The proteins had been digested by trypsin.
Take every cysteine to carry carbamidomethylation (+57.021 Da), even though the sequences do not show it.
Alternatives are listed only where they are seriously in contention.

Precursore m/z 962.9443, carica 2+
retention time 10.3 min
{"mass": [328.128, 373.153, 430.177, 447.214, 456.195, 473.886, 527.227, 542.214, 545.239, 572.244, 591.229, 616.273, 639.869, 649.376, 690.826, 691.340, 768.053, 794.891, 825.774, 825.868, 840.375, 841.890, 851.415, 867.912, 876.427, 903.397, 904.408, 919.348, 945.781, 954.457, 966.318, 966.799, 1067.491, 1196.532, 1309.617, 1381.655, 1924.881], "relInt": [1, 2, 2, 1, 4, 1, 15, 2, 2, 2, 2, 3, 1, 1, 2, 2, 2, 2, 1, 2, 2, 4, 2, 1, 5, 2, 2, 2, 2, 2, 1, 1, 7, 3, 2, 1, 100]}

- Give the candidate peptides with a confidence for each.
  [Acetyl]-MQATAALETDSDKNYPK - 0.99

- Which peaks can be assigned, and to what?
  * 373.15 = b3
* 456.20 = b4-H2O
* 527.23 = b5-H2O
* 545.24 = b5
* 616.27 = b6
* 649.38 = y5
* 690.83 = y12^2
* 840.38 = b8-H2O
* 851.42 = y7
* 867.91 = y16-NH3^2
* 876.43 = y16^2
* 954.46 = precursor-NH3^2
* 1067.49 = y9
* 1196.53 = y10
* 1309.62 = y11
* 1924.88 = precursor

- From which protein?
  RNA-binding protein 44 (Rbm44, Q3V089), residues 1 to 17.

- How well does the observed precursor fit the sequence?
  Expected m/z 962.9515; deviation -7.5 ppm.

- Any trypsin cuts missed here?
  The count is 1, after K13.